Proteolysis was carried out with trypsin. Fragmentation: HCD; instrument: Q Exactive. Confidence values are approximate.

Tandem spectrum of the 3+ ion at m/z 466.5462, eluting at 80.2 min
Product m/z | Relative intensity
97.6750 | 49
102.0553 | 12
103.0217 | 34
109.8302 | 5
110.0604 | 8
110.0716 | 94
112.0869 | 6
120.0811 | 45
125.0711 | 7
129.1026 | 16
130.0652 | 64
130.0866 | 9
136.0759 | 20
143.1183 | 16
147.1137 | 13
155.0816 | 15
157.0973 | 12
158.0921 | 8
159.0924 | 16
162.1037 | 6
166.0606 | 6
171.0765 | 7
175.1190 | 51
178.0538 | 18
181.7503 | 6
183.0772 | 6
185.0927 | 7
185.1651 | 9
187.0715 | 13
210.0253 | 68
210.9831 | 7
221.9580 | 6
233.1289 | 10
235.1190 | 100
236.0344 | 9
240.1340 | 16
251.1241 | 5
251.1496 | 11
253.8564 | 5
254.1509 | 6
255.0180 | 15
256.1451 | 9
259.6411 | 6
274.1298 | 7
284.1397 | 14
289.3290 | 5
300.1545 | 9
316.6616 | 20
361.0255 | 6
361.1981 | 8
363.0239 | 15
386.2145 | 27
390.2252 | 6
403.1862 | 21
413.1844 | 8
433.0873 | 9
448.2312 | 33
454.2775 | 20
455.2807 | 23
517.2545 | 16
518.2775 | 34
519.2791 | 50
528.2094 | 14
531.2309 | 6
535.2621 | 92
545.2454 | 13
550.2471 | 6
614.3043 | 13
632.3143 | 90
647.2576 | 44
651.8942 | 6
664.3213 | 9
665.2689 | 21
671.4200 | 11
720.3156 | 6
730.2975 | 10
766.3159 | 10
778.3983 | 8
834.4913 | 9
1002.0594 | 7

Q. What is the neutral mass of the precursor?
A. Evaluating 3 × (m/z − 1.00728) gives 1396.617 Da.

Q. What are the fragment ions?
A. y1 +R = 175.1190; y2 +W = 361.1981; y3 +S = 448.2312; y4 +S = 535.2621; y5 +P = 632.3143; y5(2+) = 316.6616; b2 +HP = 235.1190; b5 +WED = 665.2689; b6 +T = 766.3159; y1-NH3 = 158.0921; y4-H2O = 517.2545; y5-H2O = 614.3043; b3-H2O = 403.1862; b5-H2O = 647.2576; int. PS-CO = 157.0973; int. PS = 185.0927; int. PW-CO = 256.1451; int. PW = 284.1397; int. PWE = 413.1844; int. PWED = 528.2094; Imm-E = 102.0553; Imm-H = 110.0716; Imm-R-NH3 = 112.0869; Imm-W = 159.0924

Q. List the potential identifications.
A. HPWEDTPSSWR, 99%

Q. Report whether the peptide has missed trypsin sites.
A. No site was missed.